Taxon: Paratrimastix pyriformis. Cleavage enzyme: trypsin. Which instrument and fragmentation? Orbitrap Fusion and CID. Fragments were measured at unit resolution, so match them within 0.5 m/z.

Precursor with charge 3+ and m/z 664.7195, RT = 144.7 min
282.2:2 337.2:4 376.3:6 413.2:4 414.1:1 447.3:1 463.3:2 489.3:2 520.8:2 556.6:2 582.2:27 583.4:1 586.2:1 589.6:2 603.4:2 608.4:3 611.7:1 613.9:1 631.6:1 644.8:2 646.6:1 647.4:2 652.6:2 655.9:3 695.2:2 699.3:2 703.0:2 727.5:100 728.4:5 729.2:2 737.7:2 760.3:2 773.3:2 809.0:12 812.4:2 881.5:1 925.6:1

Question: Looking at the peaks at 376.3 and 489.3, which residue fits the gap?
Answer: Gap of 113.0 observed, consistent with residue mass 113.1 for leucine or isoleucine (L/I).

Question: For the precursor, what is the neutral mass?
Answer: Take the m/z, subtract 1.00728, multiply what remains by 3, and you get 1991.137 Da.

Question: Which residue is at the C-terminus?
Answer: Lysine, written K.

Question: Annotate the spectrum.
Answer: 376.3 = y1, 489.3 = y2, 603.4 = y3, 463.3 = b6^2+, 809.0 = b12^2+, 582.2 = y8-H2O^2+ or y8-NH3^2+

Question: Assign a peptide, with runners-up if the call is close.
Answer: (+229.16)-LENILLDADYNLK(+229.16)
Certainty: 99%

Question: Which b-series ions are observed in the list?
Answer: b6 and b12.

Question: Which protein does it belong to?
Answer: non-specific serine/threonine protein kinase (PAPYR_2730, A0ABQ8US20), residues 130 to 142.

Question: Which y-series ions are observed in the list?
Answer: y1, y2 and y3.